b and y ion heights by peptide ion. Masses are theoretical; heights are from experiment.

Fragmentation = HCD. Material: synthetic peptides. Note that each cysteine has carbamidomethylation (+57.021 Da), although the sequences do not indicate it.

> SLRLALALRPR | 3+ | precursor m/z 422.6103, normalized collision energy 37
> 136.589;0.016 y(2)++
> 175.119;0.470 y(1)
> 179.116;0.032 b(3)++
> 201.123;0.180 b(2)
> 214.640;0.035 y(3)++
> 235.658;0.021 b(4)++
> 271.176;0.129 b(5)++
> 271.182;0.129 y(4)++
> 272.172;0.642 y(2)
> 306.701;0.079 y(5)++
> 357.224;0.352 b(3)
> 363.237;0.139 b(7)++
> 363.243;0.139 y(6)++
> 398.761;0.447 y(7)++
> 428.273;0.088 y(3)
> 455.303;0.887 y(8)++
> 470.309;0.250 b(4)
> 497.830;0.073 b(9)++
> 533.354;0.016 y(9)++
> 541.346;1.000 b(5)
> 541.357;1.000 y(4)
> 546.356;0.047 b(10)++
> 612.394;0.166 y(5)
> 654.430;0.457 b(6)
> 725.467;0.404 b(7)
> 725.478;0.404 y(6)
> 796.515;0.087 y(7)
> 838.551;0.057 b(8)
> 909.599;0.023 y(8)

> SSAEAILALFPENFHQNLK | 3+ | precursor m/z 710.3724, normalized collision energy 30
> 147.113;0.060 y(1)
> 175.071;0.073 b(2)
> 246.108;0.054 b(3)
> 260.197;0.027 y(2)
> 374.240;0.064 y(3)
> 375.151;0.105 b(4)
> 446.188;0.244 b(5)
> 502.298;0.065 y(4)
> 559.272;0.178 b(6)
> 563.786;0.758 y(9)++
> 637.320;0.559 y(10)++
> 639.357;0.143 y(5)
> 672.356;0.057 b(7)
> 693.862;0.188 y(11)++
> 729.380;0.291 y(12)++
> 743.393;0.045 b(8)
> 785.922;0.372 y(13)++
> 786.426;0.313 y(6)
> 842.464;0.121 y(14)++
> 877.983;0.052 y(15)++
> 900.469;0.074 y(7)
> 942.504;0.052 y(16)++
> 1029.511;0.090 y(8)
> 1126.564;1.000 y(9)
> 1273.632;0.211 y(10)
> 1386.716;0.071 y(11)
> 1457.754;0.066 y(12)

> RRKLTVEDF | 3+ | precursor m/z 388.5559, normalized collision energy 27
> 166.086;0.213 y(1)
> 221.156;0.001 b(3)++
> 277.698;0.002 b(4)++
> 281.113;0.058 y(2)
> 313.210;0.004 b(2)
> 328.222;0.015 b(5)++
> 377.756;0.063 b(6)++
> 442.277;0.301 b(7)++
> 499.791;1.000 b(8)++

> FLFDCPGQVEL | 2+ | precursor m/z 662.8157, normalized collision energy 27
> 132.102;0.752 y(1)
> 261.160;0.462 b(2)
> 642.346;0.727 y(6)
> 683.286;0.351 b(5)
> 965.419;1.000 b(8)
> 1064.472;0.899 y(9)
> 1064.487;0.899 b(9)
> 1193.530;0.187 b(10)

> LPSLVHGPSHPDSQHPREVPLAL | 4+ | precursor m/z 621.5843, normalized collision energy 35
> 132.102;1.000 y(1)
> 203.139;0.590 y(2)
> 211.144;0.262 b(2)
> 298.176;0.338 b(3)
> 411.260;0.113 b(4)
> 413.276;0.051 y(4)
> 444.751;0.015 b(9)++
> 510.329;0.079 b(5)
> 513.280;0.066 b(10)++
> 614.983;0.055 b(17)+++
> 619.320;0.071 b(12)++
> 657.998;0.167 b(18)+++
> 658.670;0.130 y(18)+++
> 662.836;0.015 b(13)++
> 691.020;0.403 b(19)+++
> 691.692;0.303 y(19)+++
> 704.409;0.046 b(7)
> 723.371;0.191 b(20)+++
> 726.865;0.027 b(14)++
> 729.889;0.015 y(13)++
> 761.066;0.063 b(21)+++
> 795.395;0.032 b(15)++
> 894.541;0.056 y(8)
> 918.971;0.022 y(17)++
> 921.972;0.093 b(17)++
> 986.493;0.043 b(18)++
> 987.501;0.050 y(18)++
> 1025.553;0.112 b(10)
> 1036.027;0.108 b(19)++
> 1037.035;0.119 y(19)++
> 1084.553;0.043 b(20)++
> 1141.095;0.017 b(21)++
> 1458.770;0.019 y(13)

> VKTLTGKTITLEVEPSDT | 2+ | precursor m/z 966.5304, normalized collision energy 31
> 120.066;0.011 y(1)
> 228.171;0.054 b(2)
> 235.092;0.044 y(2)
> 322.124;0.061 y(3)
> 329.218;0.020 b(3)
> 419.177;1.000 y(4)
> 442.302;0.016 b(4)
> 543.350;0.028 b(5)
> 548.220;0.081 y(5)
> 578.869;0.013 b(11)++
> 600.372;0.011 b(6)
> 643.390;0.095 b(12)++
> 692.924;0.043 b(13)++
> 728.466;0.053 b(7)
> 757.445;0.056 b(14)++
> 805.972;0.014 b(15)++
> 829.514;0.028 b(8)
> 907.001;0.024 b(17)++
> 942.598;0.069 b(9)
> 1043.646;0.039 b(10)
> 1156.730;0.095 b(11)
> 1285.773;0.098 b(12)
> 1384.841;0.126 b(13)
> 1389.711;0.013 y(13)
> 1513.884;0.348 b(14)

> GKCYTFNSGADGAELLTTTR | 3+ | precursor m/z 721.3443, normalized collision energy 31
> 175.119;0.124 y(1)
> 186.124;0.110 b(2)
> 276.167;0.074 y(2)
> 346.154;0.047 b(3)
> 377.214;0.253 y(3)
> 478.262;0.940 y(4)
> 508.219;0.021 b(9)++
> 509.218;0.094 b(4)
> 574.301;0.026 y(11)++
> 591.346;1.000 y(5)
> 610.265;0.077 b(5)
> 665.280;0.028 b(13)++
> 704.430;0.672 y(6)
> 729.801;0.038 b(14)++
> 757.334;0.067 b(6)
> 786.343;0.024 b(15)++
> 833.473;0.623 y(7)
> 871.377;0.076 b(7)
> 904.510;0.152 y(8)
> 961.531;0.353 y(9)
> 1015.430;0.047 b(9)
> 1076.558;0.297 y(10)
> 1086.467;0.057 b(10)
> 1147.595;0.053 y(11)
> 1201.494;0.051 b(11)
> 1204.617;0.064 y(12)
> 1258.516;0.033 b(12)
> 1329.553;0.048 b(13)
> 1458.595;0.050 b(14)

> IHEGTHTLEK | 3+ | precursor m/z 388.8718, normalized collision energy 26
> 147.113;0.216 y(1)
> 251.150;0.388 b(2)
> 276.155;0.071 y(2)
> 338.164;0.068 b(6)++
> 380.193;0.171 b(3)
> 388.688;0.229 b(7)++
> 393.211;0.167 y(7)++
> 457.733;0.275 y(8)++
> 490.287;0.267 y(4)
> 509.751;0.088 b(9)++
> 526.262;1.000 y(9)++
> 785.415;0.041 y(7)

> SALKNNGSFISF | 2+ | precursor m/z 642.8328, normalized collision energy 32
> 159.076;0.147 b(2)
> 166.086;0.822 y(1)
> 253.118;1.000 y(2)
> 386.701;0.048 b(8)++
> 514.298;0.051 b(5)
> 560.293;0.054 b(11)++
> 685.363;0.052 b(7)
> 772.395;0.208 b(8)
> 885.410;0.084 y(8)
> 919.463;0.444 b(9)
> 1032.547;0.114 b(10)
> 1126.589;0.049 y(10)

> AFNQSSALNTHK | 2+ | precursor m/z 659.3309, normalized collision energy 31
> 147.113;0.226 y(1)
> 219.113;0.302 b(2)
> 284.172;0.202 y(2)
> 333.156;0.079 b(3)
> 461.214;0.064 b(4)
> 499.262;0.183 y(4)
> 550.278;0.214 y(10)++
> 612.346;0.113 y(5)
> 623.812;0.062 y(11)++
> 683.383;0.075 y(6)
> 770.416;0.467 y(7)
> 857.448;1.000 y(8)
> 985.506;0.109 y(9)
> 1099.549;0.312 y(10)